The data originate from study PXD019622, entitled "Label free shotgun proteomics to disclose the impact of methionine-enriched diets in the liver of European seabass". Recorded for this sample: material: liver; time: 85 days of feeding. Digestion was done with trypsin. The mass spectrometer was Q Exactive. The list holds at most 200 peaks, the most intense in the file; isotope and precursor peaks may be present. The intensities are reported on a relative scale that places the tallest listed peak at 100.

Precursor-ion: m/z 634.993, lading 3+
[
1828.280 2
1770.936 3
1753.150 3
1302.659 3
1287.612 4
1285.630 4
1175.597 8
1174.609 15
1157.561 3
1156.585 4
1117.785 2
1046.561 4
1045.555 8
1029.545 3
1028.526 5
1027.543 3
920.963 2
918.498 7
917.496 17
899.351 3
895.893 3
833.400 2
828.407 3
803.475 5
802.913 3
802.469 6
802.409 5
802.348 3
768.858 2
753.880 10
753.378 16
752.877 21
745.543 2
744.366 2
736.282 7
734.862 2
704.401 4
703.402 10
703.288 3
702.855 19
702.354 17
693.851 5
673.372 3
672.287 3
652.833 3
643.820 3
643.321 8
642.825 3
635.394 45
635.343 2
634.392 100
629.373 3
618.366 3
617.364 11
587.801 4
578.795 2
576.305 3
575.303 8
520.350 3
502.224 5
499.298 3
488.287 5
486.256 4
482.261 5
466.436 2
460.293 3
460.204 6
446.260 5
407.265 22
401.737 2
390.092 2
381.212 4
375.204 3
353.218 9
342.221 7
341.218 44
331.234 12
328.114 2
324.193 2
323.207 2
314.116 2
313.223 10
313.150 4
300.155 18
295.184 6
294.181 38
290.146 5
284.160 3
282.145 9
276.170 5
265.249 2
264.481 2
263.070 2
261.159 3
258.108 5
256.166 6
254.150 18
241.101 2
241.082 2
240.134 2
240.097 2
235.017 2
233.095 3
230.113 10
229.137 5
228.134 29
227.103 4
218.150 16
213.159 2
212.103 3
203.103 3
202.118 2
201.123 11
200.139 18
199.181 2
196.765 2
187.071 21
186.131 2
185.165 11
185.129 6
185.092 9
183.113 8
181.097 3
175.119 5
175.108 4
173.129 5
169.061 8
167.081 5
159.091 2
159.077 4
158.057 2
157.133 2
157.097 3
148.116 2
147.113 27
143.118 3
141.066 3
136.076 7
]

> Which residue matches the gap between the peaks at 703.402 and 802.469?
Observed difference: 99.067. Matching residue: valine (V). Residue mass: 99.068.

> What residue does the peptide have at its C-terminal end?
Lysine, K.

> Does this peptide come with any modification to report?
None to report.

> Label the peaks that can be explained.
{"147.11": "y1", "148.12": "y1 M+1", "159.08": "a2", "169.06": "b2-18", "187.07": "b2", "200.14": "y2-18", "201.12": "y2-17", "218.15": "y2", "282.15": "b3-18", "300.16": "b3", "313.22": "y3-18", "331.23": "y3", "381.21": "b4-18", "401.74": "y7^2+", "446.26": "y4", "460.20": "int TTQE", "482.26": "b5-18", "486.26": "int KEDI", "575.30": "y5", "576.31": "y5 M+1", "578.80": "y10-18^2+", "587.80": "y10^2+", "642.83": "y11-18^2+", "643.32": "y11-17^2+", "643.82": "y11-17^2+ M+1", "702.35": "y12^2+", "702.86": "y12^2+ M+1", "703.40": "y6", "704.40": "y6 M+1", "744.37": "y13-17^2+", "752.88": "y13^2+", "753.38": "y13^2+ M+1", "753.88": "y13^2+ M+2", "802.41": "y14^2+", "802.47": "y7", "802.91": "y14^2+ M+1", "803.48": "y7 M+1", "917.50": "y8", "918.50": "y8 M+1", "1027.54": "y9-18", "1028.53": "y9-17", "1045.56": "y9", "1046.56": "y9 M+1", "1156.59": "y10-18", "1157.56": "y10-17", "1285.63": "y11-17", "1302.66": "y11"}

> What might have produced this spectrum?
EGIVTTQEQDVKEDIAK
Reliability: very strong

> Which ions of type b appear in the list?
b2 and b3.

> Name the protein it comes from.
Heat shock protein 75 kDa, mitochondrial (trap1, A0A8P4GB56), residues 465 to 481.